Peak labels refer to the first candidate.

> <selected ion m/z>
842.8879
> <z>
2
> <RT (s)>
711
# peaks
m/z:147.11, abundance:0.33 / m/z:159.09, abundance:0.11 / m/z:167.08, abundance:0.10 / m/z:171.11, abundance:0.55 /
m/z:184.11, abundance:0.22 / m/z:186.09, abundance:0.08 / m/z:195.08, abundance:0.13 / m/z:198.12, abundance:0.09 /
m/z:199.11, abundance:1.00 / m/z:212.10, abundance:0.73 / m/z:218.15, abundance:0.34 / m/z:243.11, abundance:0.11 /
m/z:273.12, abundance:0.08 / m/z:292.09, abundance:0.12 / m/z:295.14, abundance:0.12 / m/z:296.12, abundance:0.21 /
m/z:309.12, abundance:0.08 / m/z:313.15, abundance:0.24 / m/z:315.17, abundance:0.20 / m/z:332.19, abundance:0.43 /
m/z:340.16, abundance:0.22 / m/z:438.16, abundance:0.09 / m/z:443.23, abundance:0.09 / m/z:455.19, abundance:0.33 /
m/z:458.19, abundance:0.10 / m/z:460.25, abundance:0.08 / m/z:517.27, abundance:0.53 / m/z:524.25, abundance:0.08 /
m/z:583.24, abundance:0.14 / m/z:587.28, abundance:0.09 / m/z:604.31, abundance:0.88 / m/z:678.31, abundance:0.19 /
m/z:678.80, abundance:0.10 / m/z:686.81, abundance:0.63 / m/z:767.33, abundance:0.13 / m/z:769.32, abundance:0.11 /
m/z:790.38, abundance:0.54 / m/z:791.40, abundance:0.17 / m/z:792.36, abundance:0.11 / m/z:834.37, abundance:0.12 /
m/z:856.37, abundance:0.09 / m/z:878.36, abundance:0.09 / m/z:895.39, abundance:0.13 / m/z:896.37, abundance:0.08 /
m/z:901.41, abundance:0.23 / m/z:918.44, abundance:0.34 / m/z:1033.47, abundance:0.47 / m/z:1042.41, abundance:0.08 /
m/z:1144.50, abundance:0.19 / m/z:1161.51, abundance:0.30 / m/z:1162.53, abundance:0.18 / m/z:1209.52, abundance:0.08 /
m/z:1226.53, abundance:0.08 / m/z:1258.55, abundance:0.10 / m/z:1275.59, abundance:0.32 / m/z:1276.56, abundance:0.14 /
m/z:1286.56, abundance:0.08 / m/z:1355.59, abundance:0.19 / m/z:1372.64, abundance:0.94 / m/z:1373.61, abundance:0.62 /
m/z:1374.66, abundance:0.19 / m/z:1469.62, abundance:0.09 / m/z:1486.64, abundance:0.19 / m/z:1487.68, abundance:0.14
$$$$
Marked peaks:
147.11: y1 +K
218.15: y2 +A
332.19: y3 +N
460.25: y4 +Q
517.27: y5 +G
604.31: y6 +S
790.38: y7 +W
918.44: y8 +Q
1033.47: y9 +D
1161.51: y10 +Q
1275.59: y11 +N
1372.64: y12 +P
686.81: y12(2+)
1486.64: y13 +N
792.36: y14(2+) +P
199.11: b2 +TP
313.15: b3 +N
524.25: b5 +PN
767.33: b7 +QD
895.39: b8 +Q
315.17: y3-NH3
443.23: y4-NH3
587.28: y6-NH3
901.41: y8-NH3
1144.50: y10-NH3
1258.55: y11-NH3
1355.59: y12-NH3
678.31: y12-NH3(2+)
1469.62: y13-NH3
295.14: b3-H2O
296.12: b3-NH3
878.36: b8-NH3
171.11: a2
834.37: precursor-NH3(2+)
184.11: int PN-CO
186.09: int GQ
212.10: int PN
243.11: int NQ
273.12: int SGQ
340.16: int PNQ
455.19: int PNQD
159.09: immonium W
First choice: TPNPNQDQWSGQNAK (0.99)
Chemical formula: C70H105N23O26
Monoisotopic mass: 1683.7601 Da
Matched intensity: 80%
Bond coverage: 14 of 14
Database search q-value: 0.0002
From protein: Semenogelin-2 (SEMG2, Q02383)
Observed mass: 1683.761 Da
Residues whose order the peaks leave open: none

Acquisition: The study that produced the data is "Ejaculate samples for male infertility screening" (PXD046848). The biological material was derived from Homo sapiens. Recorded for this sample: material: seminal plasma; clinical group: healthy normozoospermic fertile. The digest was prepared with trypsin. MS used: Q Exactive HF.